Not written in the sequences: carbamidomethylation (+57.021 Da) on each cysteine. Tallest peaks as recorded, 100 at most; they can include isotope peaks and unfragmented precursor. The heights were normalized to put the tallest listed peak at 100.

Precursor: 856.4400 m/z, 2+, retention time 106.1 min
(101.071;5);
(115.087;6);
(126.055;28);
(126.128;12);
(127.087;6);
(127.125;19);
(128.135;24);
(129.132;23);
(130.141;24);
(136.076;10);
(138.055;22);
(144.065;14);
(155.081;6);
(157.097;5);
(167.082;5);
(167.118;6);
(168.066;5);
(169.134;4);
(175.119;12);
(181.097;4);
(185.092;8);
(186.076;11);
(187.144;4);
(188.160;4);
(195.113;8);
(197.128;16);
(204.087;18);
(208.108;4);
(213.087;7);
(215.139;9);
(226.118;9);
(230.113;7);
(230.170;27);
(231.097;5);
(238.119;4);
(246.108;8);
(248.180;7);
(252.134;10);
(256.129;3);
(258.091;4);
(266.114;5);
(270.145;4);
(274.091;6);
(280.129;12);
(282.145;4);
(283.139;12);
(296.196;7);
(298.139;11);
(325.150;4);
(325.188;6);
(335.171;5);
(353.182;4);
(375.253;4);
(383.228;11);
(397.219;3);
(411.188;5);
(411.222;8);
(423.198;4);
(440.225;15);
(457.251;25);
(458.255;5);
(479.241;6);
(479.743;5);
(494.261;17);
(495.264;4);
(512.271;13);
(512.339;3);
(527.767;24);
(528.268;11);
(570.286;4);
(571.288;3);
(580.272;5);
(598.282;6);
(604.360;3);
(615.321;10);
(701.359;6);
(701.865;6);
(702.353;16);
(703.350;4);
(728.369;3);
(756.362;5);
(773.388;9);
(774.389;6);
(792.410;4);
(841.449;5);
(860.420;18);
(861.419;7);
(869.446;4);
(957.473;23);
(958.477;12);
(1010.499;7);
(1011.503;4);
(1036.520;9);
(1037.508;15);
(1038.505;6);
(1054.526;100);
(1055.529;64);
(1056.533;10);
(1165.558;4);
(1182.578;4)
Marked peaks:
101.07  immonium Q
175.12  y1
238.12  internal-PSA-H2O
246.11  internal-SAS
256.13  internal-PSA
282.15  internal-PPS
283.14  internal-PGQ
298.14  b3-H2O
353.18  internal-PPSA
411.22  b4-H2O
440.23  y4-NH3
457.25  y4
458.26  y4 isotope
479.24  y10^2+
479.74  y10^2+ isotope
512.27  b5-H2O
527.77  y11^2+
528.27  y11^2+ isotope
615.32  y6
702.35  y7
703.35  y7 isotope
756.36  y8-NH3
773.39  y8
774.39  y8 isotope
860.42  y9
861.42  y9 isotope
957.47  y10
958.48  y10 isotope
1036.52  y11-H2O
1037.51  y11-NH3
1038.51  y11-NH3 isotope
1054.53  y11
1055.53  y11 isotope
1056.53  y11 2nd isotope
1165.56  y12-NH3
1182.58  y12
Likeliest peptide: Q[+0.9840]SVLTQPPSASGTPGQR 75% or QSVLTQPPSASGTPGQR as its M+1 isotope 15%
The 1 Da shift has two readings: isotope or deamidation.
Measured neutral mass: 1710.865 Da

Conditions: The biological source of the sample is Homo sapiens. A parallel-group case-control clinical study asked how the transitions from chronic cigarette smoke exposure to early COPD are reflected in the induced sputum proteome. Age- and gender-matched current healthy smokers, current-smoker COPD patients, former smokers and never smokers were sampled. Cell-free sputum supernatants were quantified by isobaric (TMT) labelling, with matched sets multiplexed per run and acquired in two modes. The sample: material: induced sputum supernatant. The experiment used HCD for fragmentation.